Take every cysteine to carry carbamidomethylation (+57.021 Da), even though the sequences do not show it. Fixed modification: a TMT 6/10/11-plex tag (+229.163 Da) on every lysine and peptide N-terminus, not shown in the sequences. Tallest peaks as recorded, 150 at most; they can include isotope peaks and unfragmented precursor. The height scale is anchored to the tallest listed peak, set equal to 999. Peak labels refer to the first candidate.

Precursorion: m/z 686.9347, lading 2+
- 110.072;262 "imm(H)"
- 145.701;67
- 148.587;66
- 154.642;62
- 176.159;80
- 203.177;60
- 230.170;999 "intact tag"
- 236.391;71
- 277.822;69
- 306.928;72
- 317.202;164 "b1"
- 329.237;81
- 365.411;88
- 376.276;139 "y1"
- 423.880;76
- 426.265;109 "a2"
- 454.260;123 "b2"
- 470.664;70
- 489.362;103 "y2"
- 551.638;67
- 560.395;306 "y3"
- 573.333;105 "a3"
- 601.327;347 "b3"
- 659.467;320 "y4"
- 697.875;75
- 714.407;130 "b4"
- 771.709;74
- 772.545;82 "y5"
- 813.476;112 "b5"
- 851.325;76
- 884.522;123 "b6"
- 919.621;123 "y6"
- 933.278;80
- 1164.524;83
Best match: SHFIVALK
P(correct): 90%
Modifications: only the fixed ones; Elemental formula: C60[13C]8H111N13[15N]2O14; Calculated monoisotopic mass: 1371.8644 Da; Precursor error: -7.0 ppm; Share of listed intensity explained: 73%; Bond coverage: 7 of 7; Neutral mass: 1371.855 Da; Termini: one end was not made by the enzyme

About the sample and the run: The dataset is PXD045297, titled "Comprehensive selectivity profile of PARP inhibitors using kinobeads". Sample origin: Homo sapiens. Conditions of this sample: material: lysate mix of HEK293, K-562, HepG2 cells and placenta; method: kinobeads pull-down, TMT labelled. Cleaved with trypsin.